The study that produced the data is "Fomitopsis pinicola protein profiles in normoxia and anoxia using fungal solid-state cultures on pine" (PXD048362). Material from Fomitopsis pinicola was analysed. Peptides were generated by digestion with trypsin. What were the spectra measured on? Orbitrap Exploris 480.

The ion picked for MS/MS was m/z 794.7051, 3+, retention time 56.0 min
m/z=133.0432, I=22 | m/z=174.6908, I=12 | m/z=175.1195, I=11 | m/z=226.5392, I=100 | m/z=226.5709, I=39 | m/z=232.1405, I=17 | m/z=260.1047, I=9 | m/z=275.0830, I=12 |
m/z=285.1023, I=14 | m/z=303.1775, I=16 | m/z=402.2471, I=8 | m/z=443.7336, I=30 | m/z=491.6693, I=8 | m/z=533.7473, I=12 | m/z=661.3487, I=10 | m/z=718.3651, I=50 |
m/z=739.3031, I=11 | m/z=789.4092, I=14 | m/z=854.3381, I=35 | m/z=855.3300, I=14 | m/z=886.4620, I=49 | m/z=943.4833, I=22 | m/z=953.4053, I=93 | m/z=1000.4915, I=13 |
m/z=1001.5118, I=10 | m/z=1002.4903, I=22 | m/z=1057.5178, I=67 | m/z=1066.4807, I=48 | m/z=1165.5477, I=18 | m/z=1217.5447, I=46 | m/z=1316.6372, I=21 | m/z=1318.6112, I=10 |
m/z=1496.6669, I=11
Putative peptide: M[+15.9949]HPEEVDVIVC[+57.0215]GGGPAGC[+57.0215]VVAGR - near certain, 99%
Modified residues: oxidation on M1, carbamidomethylation on C11 and carbamidomethylation on C18
Formula: C98H160N30O33S3
Theoretical neutral mass: 2381.0926 Da
Intensity explained: 79%
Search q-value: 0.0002
Source protein: Glucose-methanol-choline oxidoreductase N-terminal domain-containing protein (FOMPIDRAFT_1030775, S8FNA5)
Protein positions: 1-23
Matched peaks: 175.1195 = y1; 232.1405 = y2; 303.1775 = y3; 402.2471 = y4; 661.3487 = y6; 718.3651 = y7; 789.4092 = y8; 886.4620 = y9; 443.7336 = y9^2; 943.4833 = y10; 1000.4915 = y11; 1057.5178 = y12; 1217.5447 = y13; 1316.6372 = y14; 285.1023 = b2; 739.3031 = b6; 854.3381 = b7; 953.4053 = b8; 1066.4807 = b9; 533.7473 = b9^2; 1165.5477 = b10; 1496.6669 = b14; 1002.4903 = b9-64; 1318.6112 = b12-64; 260.1047 = internal VC[+57.0215]; 275.0830 = internal C[+57.0215]GG; 133.0432 = imm C(cam)